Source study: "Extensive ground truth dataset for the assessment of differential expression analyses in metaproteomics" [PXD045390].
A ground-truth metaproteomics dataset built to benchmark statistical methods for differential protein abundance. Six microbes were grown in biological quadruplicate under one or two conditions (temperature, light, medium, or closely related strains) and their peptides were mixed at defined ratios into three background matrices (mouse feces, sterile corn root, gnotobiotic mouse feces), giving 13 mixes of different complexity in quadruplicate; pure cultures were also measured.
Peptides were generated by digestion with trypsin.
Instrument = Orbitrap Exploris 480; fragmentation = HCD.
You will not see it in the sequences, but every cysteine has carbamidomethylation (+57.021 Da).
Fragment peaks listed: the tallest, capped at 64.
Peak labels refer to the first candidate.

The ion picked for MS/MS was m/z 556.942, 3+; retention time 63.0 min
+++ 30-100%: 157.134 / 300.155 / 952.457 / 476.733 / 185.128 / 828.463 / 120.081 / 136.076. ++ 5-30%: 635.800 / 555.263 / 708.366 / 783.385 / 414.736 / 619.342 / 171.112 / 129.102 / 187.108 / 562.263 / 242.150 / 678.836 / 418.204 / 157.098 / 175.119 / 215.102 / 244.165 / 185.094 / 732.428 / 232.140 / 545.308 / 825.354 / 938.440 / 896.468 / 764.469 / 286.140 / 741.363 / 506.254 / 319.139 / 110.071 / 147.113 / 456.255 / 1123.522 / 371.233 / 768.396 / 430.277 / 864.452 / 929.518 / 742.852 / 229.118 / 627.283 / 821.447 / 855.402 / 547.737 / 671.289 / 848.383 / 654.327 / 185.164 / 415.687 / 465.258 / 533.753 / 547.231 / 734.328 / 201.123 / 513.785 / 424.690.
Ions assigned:
* 175.119 = y1
* 232.140 = y2
* 418.204 = y4
* 555.263 = y5
* 654.327 = y6
* 741.363 = y7
* 855.402 = y8
* 952.457 = y9
* 476.733 = y9^2
* 533.753 = y10^2
* 1123.522 = y11
* 562.263 = y11^2
* 635.800 = y12^2
* 742.852 = y14^2
* 185.128 = b2
* 300.155 = b3
* 627.283 = y12-17^2
* 734.328 = y14-17^2
* 157.134 = a2
* 187.108 = int(SV)
* 201.123 = int(ID-28)
* 215.102 = int(DV)
* 229.118 = int(ID)
* 319.139 = int(FGN)
* 110.071 = immonium H
* 120.081 = immonium F
Top candidate: AIDVFGNPNSVHGEGR - near certain
PTMs: none
Molecular formula: C71H109N23O24
Intensity explained: 52%
Backbone bonds with an ion: 13 of 15
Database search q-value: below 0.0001
Observed mass: 1667.804 Da
Likely co-fragmented peptide: FHPHGNSAIYDALAR (3+, m/z 556.95): y4 430.277, y6 708.366, y7 821.447, b8 848.383